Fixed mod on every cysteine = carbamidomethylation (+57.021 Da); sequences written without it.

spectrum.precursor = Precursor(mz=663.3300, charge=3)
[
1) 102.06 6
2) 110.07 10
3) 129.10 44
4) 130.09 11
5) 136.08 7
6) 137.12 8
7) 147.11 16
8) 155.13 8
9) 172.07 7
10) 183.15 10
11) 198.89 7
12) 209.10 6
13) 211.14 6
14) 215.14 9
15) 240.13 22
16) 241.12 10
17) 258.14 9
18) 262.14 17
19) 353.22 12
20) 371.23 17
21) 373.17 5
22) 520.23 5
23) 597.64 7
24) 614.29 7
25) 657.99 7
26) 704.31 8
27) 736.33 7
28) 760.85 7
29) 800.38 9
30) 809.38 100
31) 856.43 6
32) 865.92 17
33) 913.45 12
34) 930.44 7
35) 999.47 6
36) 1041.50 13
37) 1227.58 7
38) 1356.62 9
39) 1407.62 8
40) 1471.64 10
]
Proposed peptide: KEIPLSETERGEVEEDK
Certainty: very strong
Molecular formula: C83H138N22O34
Monoisotopic mass: 1986.9746 Da
Bonds covered: 8 of 16
Taxon: Homo sapiens
Measured neutral mass: 1986.968 Da
Stretches of unproven order: S6-V13
Assignments: immonium E (102.06), y1-H2O (129.10), y1-NH3 (130.09), y1 (147.11), int. IP-CO (183.15), int. IP (211.14), b2-H2O (240.13), b2-NH3 (241.12), b2 (258.14), y2 (262.14), b3-H2O (353.22), b3 (371.23), y3-H2O (373.17), y4 (520.23), y12++ (704.31), y13++ (760.85), y14-H2O++ (800.38), y14++ (809.38), y15++ (865.92), y16++ (930.44), y12 (1407.62)

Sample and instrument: The analysed material came from Homo sapiens. Conditions of this sample: strain: HEK293; material: cells; extract: total proteome; method: SILAC labelling; fraction: 05. Cleaved with trypsin. Note that fragmentation was by HCD.